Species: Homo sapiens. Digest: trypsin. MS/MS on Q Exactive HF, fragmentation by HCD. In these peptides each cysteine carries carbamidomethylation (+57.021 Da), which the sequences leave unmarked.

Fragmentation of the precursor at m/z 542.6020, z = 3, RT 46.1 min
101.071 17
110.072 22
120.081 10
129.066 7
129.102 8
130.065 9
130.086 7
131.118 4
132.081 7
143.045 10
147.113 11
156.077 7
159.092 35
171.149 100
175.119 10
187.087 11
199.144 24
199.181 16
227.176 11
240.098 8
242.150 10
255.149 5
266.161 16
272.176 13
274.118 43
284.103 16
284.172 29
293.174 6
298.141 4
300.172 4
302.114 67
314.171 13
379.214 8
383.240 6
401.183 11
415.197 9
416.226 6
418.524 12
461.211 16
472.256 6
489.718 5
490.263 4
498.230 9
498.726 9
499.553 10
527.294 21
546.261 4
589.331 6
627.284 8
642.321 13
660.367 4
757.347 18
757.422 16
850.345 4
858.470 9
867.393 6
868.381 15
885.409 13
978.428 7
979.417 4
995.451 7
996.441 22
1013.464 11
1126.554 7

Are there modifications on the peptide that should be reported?
The answer is no.

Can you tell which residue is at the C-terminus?
K (lysine).

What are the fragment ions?
101.071 is Q immonium | 110.072 is H immonium | 129.102 is y1-H2O | 130.086 is y1-NH3 | 147.113 is y1 | 159.092 is W immonium | 171.149 is a2 | 199.144 is b2 | 242.150 is internal IQ | 255.149 is y5-H2O++ | 266.161 is y2-H2O | 272.176 is internal WI-CO | 274.118 is internal DW-CO | 284.172 is y2 | 300.172 is internal WI | 302.114 is internal DW | 314.171 is b3 | 383.240 is y3 | 401.183 is internal VDW | 415.197 is internal DWI | 498.230 is y9-H2O++ | 498.726 is y9-NH3++ | 527.294 is y5 | 642.321 is y6 | 757.347 is y7 | 867.393 is y8-H2O | 868.381 is y8-NH3 | 885.409 is y8 | 995.451 is y9-H2O | 996.441 is y9-NH3 | 1013.464 is y9 | 1126.554 is y10

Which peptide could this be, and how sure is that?
VVDWIQQDDGSVHK 99%

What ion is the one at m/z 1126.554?
m/z 1126.554 = y10; the last 10 residues (IQQDDGSVHK), charge 1+.